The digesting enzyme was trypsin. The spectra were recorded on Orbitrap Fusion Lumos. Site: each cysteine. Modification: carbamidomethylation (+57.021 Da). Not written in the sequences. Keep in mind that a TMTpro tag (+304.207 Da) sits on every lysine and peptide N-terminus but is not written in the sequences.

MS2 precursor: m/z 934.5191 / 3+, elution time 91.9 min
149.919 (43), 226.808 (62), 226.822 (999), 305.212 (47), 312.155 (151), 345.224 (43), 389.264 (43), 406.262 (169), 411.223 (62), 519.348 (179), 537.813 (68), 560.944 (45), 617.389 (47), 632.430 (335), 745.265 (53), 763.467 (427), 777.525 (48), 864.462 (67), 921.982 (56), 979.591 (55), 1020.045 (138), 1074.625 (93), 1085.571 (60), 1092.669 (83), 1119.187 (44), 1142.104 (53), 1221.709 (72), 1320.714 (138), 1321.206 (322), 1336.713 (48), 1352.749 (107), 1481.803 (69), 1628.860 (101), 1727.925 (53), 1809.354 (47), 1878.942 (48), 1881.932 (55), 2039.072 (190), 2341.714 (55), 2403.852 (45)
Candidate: TIIMPVDVFEMELSDKAVR (high)
Elemental formula: C113[13C]14H211N25[15N]4O36S2
Intensity explained: 56%
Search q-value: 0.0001
Order taken from the database: P5-V6, S14-D15, A17-R19
Annotation:
| m/z | ion |
|---|---|
| 345.224 | y3+ |
| 777.525 | y4+ |
| 389.264 | y4++ |
| 979.591 | y6+ |
| 1092.669 | y7+ |
| 1221.709 | y8+ |
| 1352.749 | y9+ |
| 1481.803 | y10+ |
| 1628.860 | y11+ |
| 1727.925 | y12+ |
| 864.462 | y12++ |
| 921.982 | y13++ |
| 2039.072 | y15+ |
| 1020.045 | y15++ |
| 1085.571 | y16++ |
| 1142.104 | y17++ |
| 406.262 | b1+ |
| 519.348 | b2+ |
| 632.430 | b3+ |
| 763.467 | b4+ |
| 1074.625 | b7+ |
| 312.155 | int(PVD) |
| 411.223 | int(PVDV) |
| 305.212 | tag ion |